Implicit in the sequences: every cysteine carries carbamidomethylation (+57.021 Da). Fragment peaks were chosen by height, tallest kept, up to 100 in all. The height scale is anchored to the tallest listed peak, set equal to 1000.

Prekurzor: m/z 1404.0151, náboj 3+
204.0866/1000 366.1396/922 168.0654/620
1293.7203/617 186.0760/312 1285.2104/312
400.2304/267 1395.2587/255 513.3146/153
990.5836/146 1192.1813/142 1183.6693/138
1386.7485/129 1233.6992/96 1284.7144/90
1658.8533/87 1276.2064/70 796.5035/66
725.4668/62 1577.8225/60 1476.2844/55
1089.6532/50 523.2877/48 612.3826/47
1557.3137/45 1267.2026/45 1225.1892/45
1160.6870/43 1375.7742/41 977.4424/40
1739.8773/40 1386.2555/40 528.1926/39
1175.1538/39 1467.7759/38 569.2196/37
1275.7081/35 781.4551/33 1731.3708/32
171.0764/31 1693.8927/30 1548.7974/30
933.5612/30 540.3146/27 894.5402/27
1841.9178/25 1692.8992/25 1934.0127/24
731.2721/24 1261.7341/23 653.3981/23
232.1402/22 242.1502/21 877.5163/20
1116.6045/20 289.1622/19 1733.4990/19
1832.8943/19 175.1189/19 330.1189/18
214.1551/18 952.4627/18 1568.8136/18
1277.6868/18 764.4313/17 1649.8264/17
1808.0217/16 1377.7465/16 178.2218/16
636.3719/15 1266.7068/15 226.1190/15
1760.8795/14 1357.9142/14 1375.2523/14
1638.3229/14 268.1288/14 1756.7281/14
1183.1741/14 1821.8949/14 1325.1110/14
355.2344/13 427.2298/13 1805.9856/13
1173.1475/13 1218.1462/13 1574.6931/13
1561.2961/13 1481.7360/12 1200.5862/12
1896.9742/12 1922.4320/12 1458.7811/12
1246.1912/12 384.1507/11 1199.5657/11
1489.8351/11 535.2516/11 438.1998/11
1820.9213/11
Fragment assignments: {"y1": 175.1189, "y2": 232.1402, "y4": 400.2304, "y5": 513.3146, "y6": 612.3826, "y7": 725.4668, "y8": 796.5035, "y9": 933.5612, "y10": 990.5836, "y11": 1089.6532, "y12": 1160.6870, "y13": 1261.7341, "y14": 1375.7742, "y15": 1489.8351, "b2": 242.1502, "b3": 355.2344, "b5": 540.3146, "b6": 653.3981, "b7": 781.4551, "b8": 894.5402, "b5-NH3": 523.2877, "b6-NH3": 636.3719, "b7-NH3": 764.4313, "b8-NH3": 877.5163, "b12-NH3": 1277.6868, "a2": 214.1551, "HexNAc-2H2O oxonium": 168.0654, "HexNAc-H2O oxonium": 186.0760, "HexNAc oxonium": 204.0866, "HexHexNAc oxonium": 366.1396, "Hex2HexNAc oxonium": 528.1926, "Y0++": 1192.1813, "Y1++": 1293.7203, "Y2++": 1395.2587, "Y3++": 1476.2844, "Y4++": 1557.3137, "int. PAG": 226.1190, "int. NALQ": 427.2298}
Possible peptides:
1) QLINALQIN[Glycan:HexNAc5Hex5]NTAVGHALVLPAGR isolated at M+1 90%
Modifications: an N-glycan of composition HexNAc5Hex5 on N9 | Monoisotopic mass: 4208.0105 Da | Matched intensity: 72% | Bonds covered: 19 of 22 | Order not fixed by the main ion series: Q1-L2, N4-A5, P20-A21

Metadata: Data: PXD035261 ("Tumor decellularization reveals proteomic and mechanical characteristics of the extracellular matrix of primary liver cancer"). The sample originates from Homo sapiens. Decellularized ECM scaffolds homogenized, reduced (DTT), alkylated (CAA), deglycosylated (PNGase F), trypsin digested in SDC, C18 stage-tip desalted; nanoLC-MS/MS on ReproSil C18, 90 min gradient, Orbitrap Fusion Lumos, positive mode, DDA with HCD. The peptides come from proteins digested with trypsin. Instrument and fragmentation method: Orbitrap Fusion Lumos, HCD.